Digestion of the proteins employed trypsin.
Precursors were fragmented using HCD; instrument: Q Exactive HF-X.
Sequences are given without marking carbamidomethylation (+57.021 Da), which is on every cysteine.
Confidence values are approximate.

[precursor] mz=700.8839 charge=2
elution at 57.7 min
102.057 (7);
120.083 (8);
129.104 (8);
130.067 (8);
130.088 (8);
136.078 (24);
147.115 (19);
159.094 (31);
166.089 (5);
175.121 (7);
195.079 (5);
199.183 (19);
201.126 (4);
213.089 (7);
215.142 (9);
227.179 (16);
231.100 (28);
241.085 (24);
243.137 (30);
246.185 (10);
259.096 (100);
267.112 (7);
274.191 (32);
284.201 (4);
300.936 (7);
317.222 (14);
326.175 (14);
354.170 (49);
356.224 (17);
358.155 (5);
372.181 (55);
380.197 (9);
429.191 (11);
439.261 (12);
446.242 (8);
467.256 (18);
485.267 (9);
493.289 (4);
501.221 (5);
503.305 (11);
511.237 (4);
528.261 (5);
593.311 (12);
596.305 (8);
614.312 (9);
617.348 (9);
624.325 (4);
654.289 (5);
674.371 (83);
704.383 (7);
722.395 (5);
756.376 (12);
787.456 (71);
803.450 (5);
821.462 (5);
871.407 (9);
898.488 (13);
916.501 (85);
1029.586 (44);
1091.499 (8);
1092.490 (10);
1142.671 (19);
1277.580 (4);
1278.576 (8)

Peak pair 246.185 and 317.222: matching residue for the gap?
Gap: 71.037 | Match: alanine (A) | Residue mass: 71.037

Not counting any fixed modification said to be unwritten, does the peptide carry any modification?
None to report.

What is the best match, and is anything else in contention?
EELLEIGNWAVK (very high)

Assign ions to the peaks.
102.057 (a1), 129.104 (y1-H2O), 130.088 (y1-NH3), 147.115 (y1), 159.094 (Imm-W), 199.183 (int. LL-CO), 215.142 (int. EL-CO), 227.179 (int. LL), 231.100 (a2), 241.085 (b2-H2O), 243.137 (int. EL), 246.185 (y2), 259.096 (b2), 317.222 (y3), 354.170 (b3-H2O), 356.224 (int. ELL), 358.155 (int. GNW), 372.181 (b3), 429.191 (int. GNWA), 467.256 (b4-H2O), 485.267 (b4), 503.305 (y4), 596.305 (b5-H2O), 614.312 (b5), 617.348 (y5), 674.371 (y6), 787.456 (y7), 898.488 (y8-H2O), 916.501 (y8), 1029.586 (y9), 1142.671 (y10)